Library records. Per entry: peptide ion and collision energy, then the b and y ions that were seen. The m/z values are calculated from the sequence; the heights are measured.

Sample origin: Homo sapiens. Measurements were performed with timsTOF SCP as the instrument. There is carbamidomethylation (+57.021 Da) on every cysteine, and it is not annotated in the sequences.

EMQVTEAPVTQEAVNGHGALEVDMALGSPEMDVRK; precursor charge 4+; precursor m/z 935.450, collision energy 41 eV
m=389.1489 i=999 "b3"
m=488.2173 i=182 "b4"
m=789.3447 i=530 "b7"
m=874.4451 i=741 "y7"
m=985.4659 i=772 "b9"
m=1018.4986 i=530 "y9"

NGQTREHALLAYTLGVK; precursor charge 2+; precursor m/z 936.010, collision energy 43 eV
m=303.2027 i=999 "y3"
m=416.2867 i=764 "y4"
m=517.3344 i=504 "y5"
m=680.3978 i=285 "y6"
m=751.4349 i=462 "y7"
m=823.3806 i=672 "b7"
m=1007.5017 i=688 "b9"
m=1120.5858 i=437 "b10"
m=1191.6229 i=445 "b11"

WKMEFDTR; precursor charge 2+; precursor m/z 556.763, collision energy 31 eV
m=276.1666 i=999 "y2"
m=391.1936 i=764 "y3"
m=446.2220 i=438 "b3"
m=538.2620 i=411 "y4"
m=667.3046 i=751 "y5"
m=798.3451 i=993 "y6"
m=837.3600 i=333 "b6"
m=926.4400 i=490 "y7"

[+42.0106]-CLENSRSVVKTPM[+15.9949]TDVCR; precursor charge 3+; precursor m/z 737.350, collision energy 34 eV
m=316.1326 i=820 "b2"
m=559.2181 i=559 "b4"
m=562.2654 i=738 "y9^2"
m=826.4164 i=999 "y14^2"
m=883.4378 i=641 "y15^2"
m=947.9591 i=559 "y16^2"

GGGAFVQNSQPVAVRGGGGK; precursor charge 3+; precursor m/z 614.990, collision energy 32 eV
m=243.1088 i=420 "b4"
m=261.1557 i=411 "y3"
m=375.1987 i=199 "y5"
m=390.1772 i=407 "b5"
m=449.2669 i=491 "y10^2"
m=489.2456 i=804 "b6"
m=513.2961 i=424 "y11^2"
m=531.2997 i=473 "y6"
m=556.8122 i=451 "y12^2"
m=613.8336 i=477 "y13^2"
m=617.3042 i=349 "b7"
m=630.3682 i=248 "y7"
m=677.8629 i=774 "y14^2"
m=701.4053 i=420 "y8"
m=727.3972 i=469 "y15^2"
m=800.4737 i=279 "y9"
m=800.9313 i=999 "y16^2"
m=818.3792 i=310 "b9"
m=897.5265 i=486 "y10"
m=1112.6171 i=376 "y12"
m=1226.6600 i=287 "y13"

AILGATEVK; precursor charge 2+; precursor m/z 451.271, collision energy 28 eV
m=298.2125 i=715 "b3"
m=426.2711 i=480 "b5"
m=604.3301 i=486 "y6"
m=717.4141 i=999 "y7"
m=830.4982 i=229 "y8"

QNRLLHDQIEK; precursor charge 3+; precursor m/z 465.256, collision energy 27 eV
m=200.1086 i=438 "b3^2"
m=276.1554 i=278 "y2"
m=313.1927 i=348 "b5^2"
m=381.7221 i=300 "b6^2"
m=385.1956 i=250 "y6^2"
m=389.2395 i=328 "y3"
m=399.2099 i=483 "b3"
m=439.2356 i=541 "b7^2"
m=503.2649 i=999 "b8^2"
m=512.2939 i=525 "b4"
m=517.2980 i=222 "y4"
m=559.8069 i=500 "b9^2"
m=576.3302 i=382 "y9^2"
m=624.3282 i=401 "b10^2"
m=625.3780 i=199 "b5"
m=632.3250 i=365 "y5"
m=633.3517 i=275 "y10^2"
m=762.4370 i=253 "b6"
m=769.3839 i=446 "y6"
m=877.4639 i=154 "b7"
m=882.4680 i=28 "y7"
m=1005.5225 i=138 "b8"

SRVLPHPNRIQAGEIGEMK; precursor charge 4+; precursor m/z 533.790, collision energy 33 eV
m=244.1404 i=269 "b2"
m=277.1765 i=332 "b5^2"
m=278.1533 i=930 "y2"
m=343.2088 i=285 "b3"
m=407.1959 i=177 "y3"
m=456.2929 i=999 "b4"
m=464.2173 i=659 "y4"
m=529.3043 i=230 "b9^2"
m=553.3456 i=559 "b5"
m=577.3014 i=457 "y5"
m=585.8464 i=412 "b10^2"
m=673.3483 i=94 "y12^2"
m=685.3942 i=166 "b12^2"
m=690.4045 i=244 "b6"
m=706.3440 i=429 "y6"
m=713.9049 i=260 "b13^2"
m=721.8746 i=365 "y13^2"
m=763.3655 i=205 "y7"
m=778.4262 i=130 "b14^2"
m=834.4026 i=169 "y8"
m=834.9683 i=255 "b15^2"
m=838.9305 i=385 "y15^2"
m=863.4790 i=349 "b16^2"
m=901.5002 i=238 "b8"
m=1345.6892 i=191 "y12"

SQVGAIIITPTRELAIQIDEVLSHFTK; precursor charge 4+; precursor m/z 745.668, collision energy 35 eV
m=315.1663 i=879 "b3"
m=395.2289 i=784 "y3"
m=443.2249 i=784 "b5"
m=532.2878 i=310 "y4"
m=556.3090 i=482 "b6"
m=594.8166 i=534 "y10^2"
m=619.3198 i=155 "y5"
m=669.3930 i=801 "b7"
m=732.4039 i=448 "y6"
m=831.4723 i=327 "y7"
m=1010.5755 i=663 "b19^2"
m=1049.0706 i=439 "y18^2"
m=1075.5419 i=870 "y9"
m=1099.5944 i=560 "y19^2"
m=1156.1365 i=999 "y20^2"